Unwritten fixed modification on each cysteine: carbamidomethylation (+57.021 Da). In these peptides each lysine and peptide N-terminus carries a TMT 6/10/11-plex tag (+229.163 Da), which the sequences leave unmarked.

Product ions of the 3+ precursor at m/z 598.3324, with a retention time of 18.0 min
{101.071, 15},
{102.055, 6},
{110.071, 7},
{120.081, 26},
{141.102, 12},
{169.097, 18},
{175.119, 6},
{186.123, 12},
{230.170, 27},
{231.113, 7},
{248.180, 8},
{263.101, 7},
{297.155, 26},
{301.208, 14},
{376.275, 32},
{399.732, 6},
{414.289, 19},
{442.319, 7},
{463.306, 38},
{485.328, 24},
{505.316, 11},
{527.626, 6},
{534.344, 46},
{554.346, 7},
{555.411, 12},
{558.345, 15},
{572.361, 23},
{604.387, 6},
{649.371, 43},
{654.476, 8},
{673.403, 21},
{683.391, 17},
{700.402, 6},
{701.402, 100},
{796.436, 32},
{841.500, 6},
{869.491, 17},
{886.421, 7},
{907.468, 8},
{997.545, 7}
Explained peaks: 376.275 y1 | 463.306 y2 | 534.344 y3 | 649.371 y4 | 796.436 y5 | 301.208 b1 | 414.289 b2 | 485.328 b3 | 572.361 b4 | 701.402 b5 | 869.491 b7 | 997.545 b8 | 907.468 y6-NH3 | 554.346 b4-H2O | 683.391 b5-H2O | 673.403 a5 | 841.500 a7 | 141.102 int. PA-CO | 169.097 int. PA | 263.101 int. FD | 297.155 int. PAQ | 101.071 Imm-Q | 102.055 Imm-E | 120.081 Imm-F | 230.170 whole tag
Best match: AIASEPAQFDASK
Conf.: 99%
Modified residues: only the fixed ones
Chemical formula: C74[13C]8H131N17[15N]2O25
Error: -1.1 ppm
Measured neutral mass: 1791.975 Da

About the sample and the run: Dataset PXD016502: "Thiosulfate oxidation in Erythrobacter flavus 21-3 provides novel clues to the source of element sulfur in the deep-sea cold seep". Species: Qipengyuania flava. Sample details: strain: 21-3; genome: CP032228; material: cells; genotype: wild type; medium: 2216E marine broth in artificial seawater. Protease: trypsin. Note that the data were acquired on Q Exactive Plus with HCD fragmentation.